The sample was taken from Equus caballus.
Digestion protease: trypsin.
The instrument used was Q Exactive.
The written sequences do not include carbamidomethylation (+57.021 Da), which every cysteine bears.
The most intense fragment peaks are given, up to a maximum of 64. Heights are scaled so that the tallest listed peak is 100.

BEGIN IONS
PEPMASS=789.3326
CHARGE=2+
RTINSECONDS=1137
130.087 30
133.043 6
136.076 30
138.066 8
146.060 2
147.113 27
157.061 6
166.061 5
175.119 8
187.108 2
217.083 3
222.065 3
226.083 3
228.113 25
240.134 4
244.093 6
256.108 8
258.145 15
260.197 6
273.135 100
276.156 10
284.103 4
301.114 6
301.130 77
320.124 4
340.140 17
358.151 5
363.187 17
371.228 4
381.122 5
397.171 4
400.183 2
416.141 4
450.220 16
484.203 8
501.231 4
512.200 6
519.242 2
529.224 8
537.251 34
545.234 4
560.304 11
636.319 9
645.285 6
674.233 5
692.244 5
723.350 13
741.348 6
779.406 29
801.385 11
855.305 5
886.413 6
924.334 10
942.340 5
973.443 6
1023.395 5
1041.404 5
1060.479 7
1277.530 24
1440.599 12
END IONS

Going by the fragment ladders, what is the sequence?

Neutral mass 1576.651 Da (precursor m/z 789.3326, 2+).

y ladder as read from the C-terminus, with water plus a proton (19.018) as the base:
y1 147.113: +128.095 = K
y2 276.156: +129.043 = E
y3 363.187: +87.031 = S
y4 450.220: +87.033 = S
y5 537.251: +87.031 = S
y6 636.319: +99.068 = V
y7 723.350: +87.031 = S
y8 886.413: +163.063 = Y
y9 973.443: +87.030 = S
y10 1060.479: +87.036 = S
y12 1277.530: +217.051 = a gap, perhaps C(+57.02) + G
y13 1440.599: +163.069 = Y
What remains between the final y ion and the whole peptide (MH+)? 137.06 = H

The b ladder begins at 1.007 (a proton) and is read from the N-terminus:
b2 301.130: +300.123 = a gap, perhaps H + Y, or N + W
b3 358.151: +57.021 = G
b? 692.244: +334.093 = an open gap
b? 855.305: +163.061 = Y
b? 942.340: +87.035 = S
b? 1041.404: +99.064 = V

Joining the ladders at b 358.151 and y 1060.479: 160.04 = C(+57.02)

Matched peptide: HYGCSSYSVSSSEK. Calculated mass: 1576.646 Da.

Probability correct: 99%
Peaks accounted for: y1-NH3+ = 130.087 | imm. C(cam) = 133.043 | imm. Y = 136.076 | y1+ = 147.113 | internal SV = 187.108 | internal SE = 217.083 | y2-H2O+ = 258.145 | a2+ = 273.135 | y2+ = 276.156 | b2+ = 301.130 | b3-H2O+ = 340.140 | b3+ = 358.151 | y3+ = 363.187 | internal YGC = 381.122 | y4+ = 450.220 | b9-H2O++ = 512.200 | y5-H2O+ = 519.242 | y5+ = 537.251 | y6+ = 636.319 | b6-H2O+ = 674.233 | b6+ = 692.244 | y7+ = 723.350 | b7+ = 855.305 | y8+ = 886.413 | b8-H2O+ = 924.334 | b8+ = 942.340 | y9+ = 973.443 | b9-H2O+ = 1023.395 | b9+ = 1041.404 | y10+ = 1060.479 | y12+ = 1277.530 | y13+ = 1440.599